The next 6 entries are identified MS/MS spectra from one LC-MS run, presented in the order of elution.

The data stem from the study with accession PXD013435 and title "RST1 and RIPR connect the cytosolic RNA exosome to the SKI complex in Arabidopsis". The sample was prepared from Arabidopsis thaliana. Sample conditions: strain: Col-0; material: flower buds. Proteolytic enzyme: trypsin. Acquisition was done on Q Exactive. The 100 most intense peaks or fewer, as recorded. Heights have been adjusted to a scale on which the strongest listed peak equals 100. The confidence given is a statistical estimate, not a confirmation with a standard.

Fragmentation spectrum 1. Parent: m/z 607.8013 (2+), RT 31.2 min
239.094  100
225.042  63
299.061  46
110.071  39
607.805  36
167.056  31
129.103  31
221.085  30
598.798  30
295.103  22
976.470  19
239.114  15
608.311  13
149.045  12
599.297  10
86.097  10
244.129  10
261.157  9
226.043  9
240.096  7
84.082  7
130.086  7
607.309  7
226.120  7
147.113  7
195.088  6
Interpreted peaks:
y1 +K	147.113
y2 +N	261.157
y8	976.470
b2 +HT	239.114
y1-H2O	129.103
y1-NH3	130.086
y2-NH3	244.129
precursor-H2O++	598.798
precursor++	607.805
K-NH3 immonium	84.082
L/I immonium	86.097
H immonium	110.071
precursor-H2O++ iso1	599.297
precursor++ iso1	608.311
Assignment: HTNQLC[Carbamidomethyl]SINK (0.90)
Molecular formula: C49H83N17O17S
Intensity explained: 42%
Bonds covered: 3 of 9
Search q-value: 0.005
Neutral mass: 1213.588 Da
Order not fixed by the main ion series: H1-T2, N3-I8

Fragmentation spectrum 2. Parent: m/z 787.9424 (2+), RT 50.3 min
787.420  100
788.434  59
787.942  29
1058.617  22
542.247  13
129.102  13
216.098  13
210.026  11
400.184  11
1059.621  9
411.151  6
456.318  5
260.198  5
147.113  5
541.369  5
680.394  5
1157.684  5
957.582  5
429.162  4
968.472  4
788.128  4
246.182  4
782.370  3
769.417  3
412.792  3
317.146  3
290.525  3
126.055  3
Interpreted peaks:
y1 +K	147.113
y2 +L	260.198
y5 +PAL	541.369
y9	957.582
y10 +T	1058.617
y11 +V	1157.684
y13++ +TT	680.394
b2 +SQ	216.098
b3 +T	317.146
y1-H2O	129.102
b4-H2O	400.184
precursor++	787.942
y10 iso1	1059.621
Assignment: SQTTVTNSKSPALLK (0.99)
Molecular formula: C67H119N19O24
Intensity explained: 36%
Bonds covered: 8 of 14
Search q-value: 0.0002
Neutral mass: 1573.870 Da
Order not fixed by the main ion series: S1-Q2, N7-S10, P11-L13

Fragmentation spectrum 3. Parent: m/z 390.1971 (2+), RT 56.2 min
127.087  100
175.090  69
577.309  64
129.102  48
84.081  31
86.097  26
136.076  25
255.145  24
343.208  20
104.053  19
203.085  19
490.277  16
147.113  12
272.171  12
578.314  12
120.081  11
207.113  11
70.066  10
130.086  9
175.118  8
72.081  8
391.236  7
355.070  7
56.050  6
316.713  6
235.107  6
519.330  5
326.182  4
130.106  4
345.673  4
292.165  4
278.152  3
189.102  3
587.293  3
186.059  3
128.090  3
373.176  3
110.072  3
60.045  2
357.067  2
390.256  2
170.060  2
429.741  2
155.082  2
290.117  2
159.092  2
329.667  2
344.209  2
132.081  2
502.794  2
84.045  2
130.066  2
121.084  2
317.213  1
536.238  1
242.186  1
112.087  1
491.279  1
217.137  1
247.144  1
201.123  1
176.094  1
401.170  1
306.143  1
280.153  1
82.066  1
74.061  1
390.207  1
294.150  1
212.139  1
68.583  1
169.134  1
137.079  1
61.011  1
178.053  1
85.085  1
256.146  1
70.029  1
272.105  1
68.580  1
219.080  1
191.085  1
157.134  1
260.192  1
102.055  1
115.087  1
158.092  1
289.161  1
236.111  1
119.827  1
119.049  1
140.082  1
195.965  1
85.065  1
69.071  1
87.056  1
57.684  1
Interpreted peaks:
y1 +R	175.118
y2 +P	272.171
y3 +A	343.208
y4 +F	490.277
y5 +S	577.309
y5++	289.161
b2 +AM	203.085
b3 +S	290.117
y1-NH3	158.092
y2-NH3	255.145
y3-NH3	326.182
y5-H2O++	280.153
y6-H2O++	345.673
b3-H2O	272.105
a2	175.090
internal MS-CO	191.085
internal SF-CO	207.113
internal MS	219.080
internal SF	235.107
internal SFA	306.143
S immonium	60.045
P immonium	70.066
M immonium	104.053
R-NH3 immonium	112.087
F immonium	120.081
F immonium iso1	121.084
a2 iso1	176.094
internal SF iso1	236.111
y2-NH3 iso1	256.146
y3 iso1	344.209
y4 iso1	491.279
y5 iso1	578.314
Assignment: AMSFAPR (0.99)
Molecular formula: C34H54N10O9S
Intensity explained: 47%
Bonds covered: 5 of 6
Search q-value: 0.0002
Neutral mass: 778.380 Da
Order not fixed by the main ion series: A1-M2

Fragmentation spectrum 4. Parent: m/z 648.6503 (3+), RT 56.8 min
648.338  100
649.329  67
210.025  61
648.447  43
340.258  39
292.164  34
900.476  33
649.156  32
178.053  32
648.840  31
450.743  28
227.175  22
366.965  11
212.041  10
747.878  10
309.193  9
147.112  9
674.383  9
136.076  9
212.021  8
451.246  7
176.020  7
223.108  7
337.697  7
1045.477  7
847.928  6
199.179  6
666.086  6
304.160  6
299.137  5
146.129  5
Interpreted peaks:
y2 +ER	304.160
y5 +LKE	674.383
y5++	337.697
y7 +PE	900.476
y7++	450.743
y12++	747.878
Y immonium	136.076
y7++ iso1	451.246
Assignment: ANTYYKDSTPELKEER (0.90)
Molecular formula: C84H130N22O31
Intensity explained: 16%
Bonds covered: 4 of 15
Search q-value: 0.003
Neutral mass: 1942.929 Da
Order not fixed by the main ion series: A1-Y4, Y5-T9, P10-E11, L12-E14, E15-R16

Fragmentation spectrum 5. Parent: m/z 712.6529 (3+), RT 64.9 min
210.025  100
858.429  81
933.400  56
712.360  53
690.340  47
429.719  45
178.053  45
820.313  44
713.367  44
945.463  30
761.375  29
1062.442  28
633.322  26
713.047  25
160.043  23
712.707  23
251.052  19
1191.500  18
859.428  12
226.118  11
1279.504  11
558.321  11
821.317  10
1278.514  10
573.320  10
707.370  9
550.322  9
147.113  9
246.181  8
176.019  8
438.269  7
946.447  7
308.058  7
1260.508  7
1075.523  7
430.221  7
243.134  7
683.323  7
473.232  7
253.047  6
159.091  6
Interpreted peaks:
y1 +K	147.113
y7	633.322
y8 +G	690.340
y9 +A	761.375
y10 +P	858.429
y10++	429.719
y11 +S	945.463
y11++	473.232
b6	820.313
b7 +I	933.400
b8 +E	1062.442
b10 +ES	1278.514
b10-H2O	1260.508
internal PAG	226.118
internal EI	243.134
y10++ iso1	430.221
b6 iso1	821.317
y10 iso1	859.428
Assignment: [Acetyl]-M[Oxidation]DRTEEIEESPAGPSSGSAK (0.90)
Molecular formula: C85H138N24O38S
Intensity explained: 50%
Bonds covered: 9 of 19
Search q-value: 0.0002
Neutral mass: 2134.937 Da
Order not fixed by the main ion series: M1-E6, P14-A19

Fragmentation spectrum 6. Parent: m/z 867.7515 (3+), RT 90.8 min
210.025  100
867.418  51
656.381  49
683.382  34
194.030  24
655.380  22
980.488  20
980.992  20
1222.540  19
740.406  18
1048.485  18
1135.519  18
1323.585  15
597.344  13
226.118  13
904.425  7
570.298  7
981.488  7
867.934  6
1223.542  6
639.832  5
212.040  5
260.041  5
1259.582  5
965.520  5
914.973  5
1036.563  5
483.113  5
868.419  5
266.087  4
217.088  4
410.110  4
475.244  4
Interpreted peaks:
y3 +NWR	475.244
y7	904.425
y9 +GS	1048.485
y10 +S	1135.519
y11 +S	1222.540
y12 +T	1323.585
b5	570.298
b6 +L	683.382
b7 +G	740.406
b9 +PQ	965.520
b10 +A	1036.563
b12++ +NQ	639.832
y11 iso1	1223.542
Assignment: ARDNLLGPQANQTSSGSSNIDNWR (0.90)
Molecular formula: C106H169N37O40
Intensity explained: 30%
Bonds covered: 11 of 23
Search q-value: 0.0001
Neutral mass: 2600.233 Da
Order not fixed by the main ion series: A1-L5, P8-Q9, N11-Q12, G16-S17, S18-D21, N22-R24